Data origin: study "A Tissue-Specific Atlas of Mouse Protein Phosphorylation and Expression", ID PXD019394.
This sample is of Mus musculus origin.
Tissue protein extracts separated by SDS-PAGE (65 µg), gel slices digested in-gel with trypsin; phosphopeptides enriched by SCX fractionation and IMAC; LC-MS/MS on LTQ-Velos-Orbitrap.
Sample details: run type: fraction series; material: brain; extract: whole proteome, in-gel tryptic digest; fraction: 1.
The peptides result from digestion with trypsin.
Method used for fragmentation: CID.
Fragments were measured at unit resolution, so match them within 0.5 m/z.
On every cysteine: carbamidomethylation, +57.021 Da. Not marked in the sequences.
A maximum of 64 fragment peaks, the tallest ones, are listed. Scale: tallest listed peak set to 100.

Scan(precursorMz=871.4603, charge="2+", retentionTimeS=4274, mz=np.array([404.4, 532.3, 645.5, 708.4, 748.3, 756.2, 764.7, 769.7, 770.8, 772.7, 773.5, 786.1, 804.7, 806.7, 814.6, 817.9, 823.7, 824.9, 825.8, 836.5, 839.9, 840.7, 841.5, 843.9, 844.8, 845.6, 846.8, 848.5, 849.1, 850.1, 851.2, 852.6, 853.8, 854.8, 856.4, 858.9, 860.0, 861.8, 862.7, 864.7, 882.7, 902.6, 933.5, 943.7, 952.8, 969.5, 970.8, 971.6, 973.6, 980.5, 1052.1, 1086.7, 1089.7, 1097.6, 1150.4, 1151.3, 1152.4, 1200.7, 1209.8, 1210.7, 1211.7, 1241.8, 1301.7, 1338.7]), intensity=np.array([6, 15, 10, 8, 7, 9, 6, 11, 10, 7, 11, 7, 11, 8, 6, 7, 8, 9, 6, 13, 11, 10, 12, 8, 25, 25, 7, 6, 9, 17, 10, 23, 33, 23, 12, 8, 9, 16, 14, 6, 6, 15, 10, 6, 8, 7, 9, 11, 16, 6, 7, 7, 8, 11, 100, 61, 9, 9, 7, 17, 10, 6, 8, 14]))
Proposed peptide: DVILTNLAEQLQNN(deam)R
Conf.: likely, 65%
Not ruled out: DVILTNLAEQLQN(deam)NR, long shot, 35%
The peaks do not settle the modification site.
Source protein: HECT domain E3 ubiquitin protein ligase 4 (Hectd4, E9Q2E4)
Location: 812-826
Observed mass: 1740.906 Da
Ion assignments (first sequence): b11 = 1210.7 | y8 = 973.6 | y4 = 532.3 | y7 = 902.6 | b12 = 1338.7 | y6 = 773.5 | b10 = 1097.6 | b7 = 769.7 | y5 = 645.5 | b11 isotope = 1211.7 | y10 = 1200.7 | y11 = 1301.7 | b9 = 969.5 | y9 = 1086.7 | y13 2+ = 764.7 | y3 = 404.4